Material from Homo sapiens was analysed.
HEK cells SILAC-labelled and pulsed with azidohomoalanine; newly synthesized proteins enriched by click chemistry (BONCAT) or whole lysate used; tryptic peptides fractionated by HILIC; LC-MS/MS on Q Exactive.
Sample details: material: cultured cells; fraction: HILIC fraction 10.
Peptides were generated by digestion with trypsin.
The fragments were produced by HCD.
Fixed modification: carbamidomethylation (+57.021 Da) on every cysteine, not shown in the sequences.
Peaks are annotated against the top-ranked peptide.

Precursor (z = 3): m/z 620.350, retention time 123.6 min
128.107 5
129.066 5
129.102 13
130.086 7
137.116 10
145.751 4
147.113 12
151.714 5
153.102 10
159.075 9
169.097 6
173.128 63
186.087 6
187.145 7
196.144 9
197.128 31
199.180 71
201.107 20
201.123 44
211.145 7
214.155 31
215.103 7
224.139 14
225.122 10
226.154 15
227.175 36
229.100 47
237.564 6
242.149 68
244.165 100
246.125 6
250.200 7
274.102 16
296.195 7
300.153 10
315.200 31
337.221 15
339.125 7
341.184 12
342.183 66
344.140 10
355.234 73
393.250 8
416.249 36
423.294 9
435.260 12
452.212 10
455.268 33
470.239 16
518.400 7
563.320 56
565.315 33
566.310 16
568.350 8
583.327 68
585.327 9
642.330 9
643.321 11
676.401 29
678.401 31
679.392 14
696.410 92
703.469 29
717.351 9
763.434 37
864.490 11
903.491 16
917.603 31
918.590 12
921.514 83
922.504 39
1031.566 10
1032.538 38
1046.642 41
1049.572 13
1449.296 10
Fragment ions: y1+ at 147.11 | y2+ at 244.17 | y3+ at 315.20 | y4+ at 416.25 | y5+ at 563.32 | y6+ at 676.40 | y7+ at 763.43 | y8+ at 864.49 | b2+ at 242.15 | b3+ at 355.23 | b5+ at 583.33 | b6+ at 696.41 | y1-H2O+ at 129.10 | y1-NH3+ at 130.09 | y2-H2O+ at 226.15 | y9-H2O+ at 903.49 | y10-H2O+ at 1032.54 | b2-H2O+ at 224.14 | b2-NH3+ at 225.12 | b3-H2O+ at 337.22 | b4-NH3+ at 435.26 | b5-H2O+ at 565.32 | b6-H2O+ at 678.40 | a2+ at 214.16 | int(GT) at 159.08 | int(AP) at 169.10 | int(SI-CO) at 173.13 | int(LL-CO) at 199.18 | int(PM-CO) at 201.11 | int(SI) at 201.12 | int(LP) at 211.15 | int(LL) at 227.18 | int(PM) at 229.10 | int(LQ(+0.98)G) at 300.15 | int(LPM) at 342.18 | int(LLPM) at 455.27
Matches:
1) QLLPMLLQ(+0.98)GTSIFTAPK, uncertain, 60%
2) QLLPMLLQGTSIFTAPK as its M+1 isotope, outside chance, 35%
Observed mass: 1858.028 Da